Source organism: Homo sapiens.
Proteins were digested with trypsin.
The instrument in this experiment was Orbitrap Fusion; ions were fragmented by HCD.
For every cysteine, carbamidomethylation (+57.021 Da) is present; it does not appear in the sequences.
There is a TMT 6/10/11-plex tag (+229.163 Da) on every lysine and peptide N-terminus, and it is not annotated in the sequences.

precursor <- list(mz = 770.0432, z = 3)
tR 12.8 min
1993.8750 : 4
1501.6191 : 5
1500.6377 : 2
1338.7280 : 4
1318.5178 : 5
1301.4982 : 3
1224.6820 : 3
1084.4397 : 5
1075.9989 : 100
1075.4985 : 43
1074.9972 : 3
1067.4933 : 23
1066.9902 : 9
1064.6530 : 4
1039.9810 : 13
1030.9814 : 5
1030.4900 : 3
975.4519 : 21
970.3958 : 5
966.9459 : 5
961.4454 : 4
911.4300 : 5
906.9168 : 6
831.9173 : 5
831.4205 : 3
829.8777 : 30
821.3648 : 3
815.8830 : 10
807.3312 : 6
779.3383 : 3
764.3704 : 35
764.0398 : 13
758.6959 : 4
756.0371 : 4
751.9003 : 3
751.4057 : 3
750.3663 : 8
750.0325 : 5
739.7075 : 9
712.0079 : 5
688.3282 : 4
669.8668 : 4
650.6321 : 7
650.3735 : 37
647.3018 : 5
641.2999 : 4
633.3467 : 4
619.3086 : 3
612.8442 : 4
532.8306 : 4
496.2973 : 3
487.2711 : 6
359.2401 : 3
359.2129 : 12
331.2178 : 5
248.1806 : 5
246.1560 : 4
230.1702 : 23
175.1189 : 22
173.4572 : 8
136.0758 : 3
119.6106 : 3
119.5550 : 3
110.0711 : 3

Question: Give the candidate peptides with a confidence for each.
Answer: EQCCYNCGKPGHLAR (99%)

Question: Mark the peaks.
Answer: immonium H (110.0711) | immonium Y (136.0758) | y_1 (175.1189) | tag ion (230.1702) | y_2 (246.1560) | a_1 (331.2178) | b_1 (359.2129) | y_3 (359.2401) | b_2 (487.2711) | y_4 (496.2973) | y_8++ (532.8306) | y_9++ (612.8442) | a_3 (619.3086) | y_6-NH3 (633.3467) | b_3 (647.3018) | y_6 (650.3735) | y_10++ (669.8668) | y_11++ (751.4057) | precursor-H2O+++ (764.0398) | precursor-NH3+++ (764.3704) | a_4 (779.3383) | b_4 (807.3312) | b_9-NH3++ (821.3648) | b_9++ (829.8777) | y_12++ (831.4205) | y_12++ M+1 (831.9173) | b_11++ (906.9168) | y_13++ (911.4300) | b_5 (970.3958) | b_12++ (975.4519) | y_8 (1064.6530) | b_6 (1084.4397) | y_9 (1224.6820) | b_8 (1301.4982) | y_10 (1338.7280)

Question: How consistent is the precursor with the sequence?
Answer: We calculate m/z 770.0432, so the error is 0.0 ppm.

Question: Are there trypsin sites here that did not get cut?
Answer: Missed sites: 0.